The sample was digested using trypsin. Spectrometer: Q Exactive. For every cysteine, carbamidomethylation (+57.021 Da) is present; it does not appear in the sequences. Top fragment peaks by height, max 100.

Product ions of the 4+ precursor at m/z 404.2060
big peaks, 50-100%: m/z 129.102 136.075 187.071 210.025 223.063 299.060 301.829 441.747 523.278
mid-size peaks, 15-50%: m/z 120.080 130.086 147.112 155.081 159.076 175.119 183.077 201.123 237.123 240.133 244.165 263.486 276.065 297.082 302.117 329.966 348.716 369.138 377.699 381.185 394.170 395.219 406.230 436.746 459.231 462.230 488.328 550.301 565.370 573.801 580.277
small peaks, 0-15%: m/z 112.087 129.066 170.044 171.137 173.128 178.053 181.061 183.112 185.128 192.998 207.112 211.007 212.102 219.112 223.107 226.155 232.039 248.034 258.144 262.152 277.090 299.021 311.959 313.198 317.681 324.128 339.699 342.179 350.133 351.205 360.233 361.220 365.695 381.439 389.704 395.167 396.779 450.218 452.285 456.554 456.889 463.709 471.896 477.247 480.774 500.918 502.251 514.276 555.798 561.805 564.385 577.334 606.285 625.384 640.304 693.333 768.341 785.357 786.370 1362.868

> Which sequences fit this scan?
[-17.0265]-QAGEVTYADAHKGRK (firm)

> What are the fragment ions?
147.112,y1 +K
360.233,y3 +GR
488.328,y4 +K
625.384,y5 +H
313.198,y5++
348.716,y6++ +A
406.230,y7++ +D
441.747,y8++ +A
523.278,y9++ +Y
573.801,y10++ +T
183.077,b2 +[-17.0265]-QA
369.138,b4 +GE
129.102,y1-H2O
130.086,y1-NH3
514.276,y9-H2O++
155.081,a2
212.102,a3
324.128,int. DAH
350.133,int. YAD
395.167,int. ADAH
112.087,imm. R-NH3
136.075,imm. Y

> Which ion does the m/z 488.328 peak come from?
m/z 488.328 = y4; the last 4 residues (KGRK), charge 1+.